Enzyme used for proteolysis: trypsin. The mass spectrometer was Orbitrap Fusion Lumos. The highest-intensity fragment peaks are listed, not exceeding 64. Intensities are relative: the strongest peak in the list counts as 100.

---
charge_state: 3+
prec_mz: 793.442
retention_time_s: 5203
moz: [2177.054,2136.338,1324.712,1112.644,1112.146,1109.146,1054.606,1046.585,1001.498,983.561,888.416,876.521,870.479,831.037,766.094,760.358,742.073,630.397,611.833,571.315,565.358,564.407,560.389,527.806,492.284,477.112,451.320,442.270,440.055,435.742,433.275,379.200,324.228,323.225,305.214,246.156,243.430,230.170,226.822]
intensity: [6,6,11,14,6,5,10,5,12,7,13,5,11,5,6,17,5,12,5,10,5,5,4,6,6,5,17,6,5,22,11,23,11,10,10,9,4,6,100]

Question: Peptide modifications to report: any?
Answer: Yes. Mods: a TMTpro tag on the N-terminus.

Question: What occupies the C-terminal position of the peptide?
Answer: That is arginine (R).

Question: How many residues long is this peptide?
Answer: 19 residues in total.

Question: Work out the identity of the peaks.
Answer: b3(2+) (379.200), b4(2+) (435.742), y8 (760.358), y9 (888.416), y10 (1001.498), b4 (870.479), y13 (1324.712), internal-PLL (324.228), b6 (1054.606), tag ion (305.214), b2 (571.315), y2 (246.156), b5 (983.561), b5(2+) (492.284), b6(2+) (527.806), b1 (442.270)

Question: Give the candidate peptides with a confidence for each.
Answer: (+304.21)-HEWLIAPLLLQGSASPDAR
Confidence in the match: 99%
Alternatives: n/a

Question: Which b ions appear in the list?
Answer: b1, b2, b3, b4, b5 and b6.

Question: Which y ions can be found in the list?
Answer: y2, y8, y9, y10 and y13.

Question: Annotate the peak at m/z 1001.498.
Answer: Ion: y10. m/z: 1001.498. Corresponds to the last 10 residues (LQGSASPDAR), charge 1+.

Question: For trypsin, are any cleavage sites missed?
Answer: There are none.